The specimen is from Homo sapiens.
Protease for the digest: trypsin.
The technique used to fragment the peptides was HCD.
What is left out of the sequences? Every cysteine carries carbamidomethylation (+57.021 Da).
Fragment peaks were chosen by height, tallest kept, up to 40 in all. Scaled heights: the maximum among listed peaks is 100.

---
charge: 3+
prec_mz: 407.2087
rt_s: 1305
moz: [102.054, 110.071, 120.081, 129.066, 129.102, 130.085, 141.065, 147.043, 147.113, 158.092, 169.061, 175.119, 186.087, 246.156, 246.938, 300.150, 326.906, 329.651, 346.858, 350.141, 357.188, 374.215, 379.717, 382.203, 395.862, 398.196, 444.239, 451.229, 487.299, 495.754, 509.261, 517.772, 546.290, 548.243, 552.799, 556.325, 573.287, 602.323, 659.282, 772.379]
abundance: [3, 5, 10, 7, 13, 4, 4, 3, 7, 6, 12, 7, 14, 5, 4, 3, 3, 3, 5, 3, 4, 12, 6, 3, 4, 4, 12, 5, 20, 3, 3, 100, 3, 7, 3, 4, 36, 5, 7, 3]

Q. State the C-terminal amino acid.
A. Arginine (R).

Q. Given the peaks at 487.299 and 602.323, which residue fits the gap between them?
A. Peak-to-peak difference 115.024; matches aspartate (D), residue mass 115.027.

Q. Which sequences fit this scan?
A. GQFERDLQAR (99%)

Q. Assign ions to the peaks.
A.
102.054	imm. E
120.081	imm. F
158.092	a2
169.061	b2-17
175.119	y1
186.087	b2
246.156	y2
357.188	y3-17
374.215	y3
379.717	y6^2+
444.239	y7^2+
487.299	y4
509.261	y8-17^2+
517.772	y8^2+
548.243	FERD internal
573.287	y9-17^2+
602.323	y5

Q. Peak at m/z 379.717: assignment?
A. The peak at m/z 379.717 is y6^2+: the last 6 residues (RDLQAR), charge 2+.

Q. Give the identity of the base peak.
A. The ion y8^2+ accounts for m/z 517.772: the last 8 residues (FERDLQAR), charge 2+.

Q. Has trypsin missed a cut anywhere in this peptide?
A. The peptide has 1, after R5.